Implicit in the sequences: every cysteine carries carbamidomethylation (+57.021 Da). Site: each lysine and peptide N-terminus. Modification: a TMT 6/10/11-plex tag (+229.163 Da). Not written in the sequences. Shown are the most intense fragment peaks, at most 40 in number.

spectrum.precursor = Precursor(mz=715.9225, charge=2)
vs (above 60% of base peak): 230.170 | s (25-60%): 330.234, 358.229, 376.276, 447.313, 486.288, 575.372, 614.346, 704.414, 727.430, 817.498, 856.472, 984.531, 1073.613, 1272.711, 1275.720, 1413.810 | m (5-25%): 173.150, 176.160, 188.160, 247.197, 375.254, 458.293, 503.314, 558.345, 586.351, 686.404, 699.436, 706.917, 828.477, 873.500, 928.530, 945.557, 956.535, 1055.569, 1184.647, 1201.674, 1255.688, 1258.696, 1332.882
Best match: QQQLEQAK (99%)
Modifications: only the fixed ones; Molecular formula: C56[13C]8H109N15[15N]2O19; Theoretical neutral mass: 1429.8295 Da; Precursor error: +0.7 ppm; Precursor neutral mass: 1429.830 Da
Peak labels:
230.170 → tag ion
358.229 → b1+
614.346 → b3+
856.472 → b5+
376.276 → y1+
704.414 → y4+
575.372 → y3+
984.531 → b6+
486.288 → b2+
817.498 → y5+
447.313 → y2+
1073.613 → y7+
727.430 → b4+
330.234 → a1+
1055.569 → b7+
945.557 → y6+
586.351 → a3+
699.436 → a4+
706.917 → precursor-H2O++
828.477 → a5+
458.293 → a2+
928.530 → y6-NH3+
956.535 → a6+
558.345 → y3-NH3+
686.404 → y4-H2O+

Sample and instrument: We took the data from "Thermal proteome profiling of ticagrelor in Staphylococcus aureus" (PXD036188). This one is from Staphylococcus aureus. Peptides were produced with trypsin as the protease. Instrument = Q Exactive.